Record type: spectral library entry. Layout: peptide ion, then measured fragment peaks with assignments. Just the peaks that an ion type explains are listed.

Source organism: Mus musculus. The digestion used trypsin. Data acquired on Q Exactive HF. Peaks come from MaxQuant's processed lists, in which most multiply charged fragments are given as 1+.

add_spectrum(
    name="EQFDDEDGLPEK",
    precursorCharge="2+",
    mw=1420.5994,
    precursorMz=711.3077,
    ions=[(147.113, 6, "y1"), (227.103, 4, "int(PE)"), (240.098, 34, "b2-H2O"), (241.082, 4, "b2-NH3"), (258.109, 9, "b2"), (276.157, 3, "y2"), (373.208, 100, "y3"), (378.129, 6, "int(FDD)"), (387.167, 6, "b3-H2O"), (543.316, 5, "y5"), (658.340, 8, "y6"), (902.407, 12, "y8"), (1017.441, 34, "y9"), (1164.507, 29, "y10")]
)
Match confidence: very high, 99%